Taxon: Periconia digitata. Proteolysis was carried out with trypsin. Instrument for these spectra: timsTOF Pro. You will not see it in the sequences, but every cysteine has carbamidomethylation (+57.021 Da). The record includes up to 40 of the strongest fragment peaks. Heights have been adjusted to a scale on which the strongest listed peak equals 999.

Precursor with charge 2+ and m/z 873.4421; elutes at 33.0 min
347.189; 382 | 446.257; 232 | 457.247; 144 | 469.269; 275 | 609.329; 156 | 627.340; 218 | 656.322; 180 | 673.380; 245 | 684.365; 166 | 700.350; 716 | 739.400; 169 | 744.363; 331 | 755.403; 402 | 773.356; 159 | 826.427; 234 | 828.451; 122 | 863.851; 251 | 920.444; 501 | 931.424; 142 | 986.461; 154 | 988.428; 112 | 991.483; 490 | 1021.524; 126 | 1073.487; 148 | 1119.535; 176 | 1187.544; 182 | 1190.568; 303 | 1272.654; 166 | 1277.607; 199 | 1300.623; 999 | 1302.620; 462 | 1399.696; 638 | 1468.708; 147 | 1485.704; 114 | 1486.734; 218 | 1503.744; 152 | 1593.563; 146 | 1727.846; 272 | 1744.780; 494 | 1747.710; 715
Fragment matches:
- y3, 347.189
- y4, 446.257
- y7, 673.380
- y9, 920.444
- y10, 991.483
- y12, 1119.535
- y13, 1190.568
- y14, 1277.607
- b6, 469.269
- b8, 627.340
- b9, 684.365
- b10, 755.403
- b11, 826.427
- b12, 986.461
- b13, 1073.487
- b15, 1187.544
- b16, 1300.623
- b17, 1399.696
- b18, 1486.734
- b8-H2O, 609.329
- b18-H2O, 1468.708
Proposed peptide: AVAGAVSAGAACSGGIVSQL [near certain]
Molecular formula: C72H124N22O26S | Calculated mass: 1744.8778 Da | Share of listed intensity explained: 57% | Backbone bonds with an ion: 12 of 19 | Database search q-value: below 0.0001 | Protein: FAD/NAD(P)-binding domain-containing protein (PDIGIT_LOCUS10128, A0A9W4UIY3) | Organism: Periconia digitata | Observed mass: 1744.870 Da